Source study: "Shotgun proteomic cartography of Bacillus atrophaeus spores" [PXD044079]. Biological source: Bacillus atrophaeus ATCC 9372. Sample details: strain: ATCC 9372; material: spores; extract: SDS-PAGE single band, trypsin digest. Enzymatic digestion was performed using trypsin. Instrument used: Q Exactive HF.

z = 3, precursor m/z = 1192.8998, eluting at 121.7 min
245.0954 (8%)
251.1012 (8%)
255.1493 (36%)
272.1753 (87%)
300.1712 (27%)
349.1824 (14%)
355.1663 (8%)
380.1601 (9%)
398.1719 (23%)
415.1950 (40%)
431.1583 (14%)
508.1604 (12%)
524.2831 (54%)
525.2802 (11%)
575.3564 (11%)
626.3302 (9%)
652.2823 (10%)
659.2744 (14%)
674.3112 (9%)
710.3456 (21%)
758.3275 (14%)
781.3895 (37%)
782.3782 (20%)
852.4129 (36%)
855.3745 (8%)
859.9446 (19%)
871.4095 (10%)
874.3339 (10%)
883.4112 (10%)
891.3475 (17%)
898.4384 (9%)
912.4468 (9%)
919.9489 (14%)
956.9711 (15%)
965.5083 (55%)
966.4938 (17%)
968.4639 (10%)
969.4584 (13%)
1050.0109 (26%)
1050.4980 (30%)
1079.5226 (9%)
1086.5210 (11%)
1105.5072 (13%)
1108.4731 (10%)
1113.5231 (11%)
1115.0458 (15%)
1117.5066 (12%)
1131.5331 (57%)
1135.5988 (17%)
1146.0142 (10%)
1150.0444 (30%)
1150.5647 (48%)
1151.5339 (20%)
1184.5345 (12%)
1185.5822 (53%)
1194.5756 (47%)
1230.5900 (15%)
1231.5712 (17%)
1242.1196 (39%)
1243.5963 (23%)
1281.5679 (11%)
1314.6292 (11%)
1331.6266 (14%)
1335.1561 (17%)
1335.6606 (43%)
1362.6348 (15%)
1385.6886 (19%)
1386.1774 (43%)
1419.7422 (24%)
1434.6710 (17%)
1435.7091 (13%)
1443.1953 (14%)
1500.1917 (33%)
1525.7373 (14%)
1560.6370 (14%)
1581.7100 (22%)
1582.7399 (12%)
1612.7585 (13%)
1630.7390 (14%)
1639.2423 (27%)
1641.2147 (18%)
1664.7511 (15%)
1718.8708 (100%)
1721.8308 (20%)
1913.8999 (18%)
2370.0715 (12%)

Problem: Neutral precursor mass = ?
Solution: Multiplying (m/z − 1.00728) by 3 gives a neutral mass of 3575.678 Da.

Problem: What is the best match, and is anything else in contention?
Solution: WLDYNDTWLAAEWGHPSDNLGGILAAADYVSR
Probability correct: 99%
Other candidates: none in contention

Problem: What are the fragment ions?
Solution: 524.2831 is y4; 710.3456 is y6; 781.3895 is y7; 852.4129 is y8; 965.5083 is y9; 1135.5988 is y11; 1419.7422 is y14; 1718.8708 is y17; 859.9446 is y17(2+); 956.9711 is y19(2+); 1050.0109 is y20(2+); 1150.0444 is y22(2+); 1185.5822 is y23(2+); 1242.1196 is y24(2+); 1335.1561 is y25(2+); 1385.6886 is y26(2+); 1443.1953 is y27(2+); 1500.1917 is y28(2+); 1639.2423 is y30(2+); 300.1712 is b2; 415.1950 is b3; 1664.7511 is b13; 919.9489 is y18-17(2+); 1434.6710 is y27-17(2+); 1630.7390 is y30-17(2+); 891.3475 is b7-17; 1331.6266 is b11-18; 1184.5345 is b20-17(2+); 272.1753 is a2; 1335.6606 is y25(2+)+i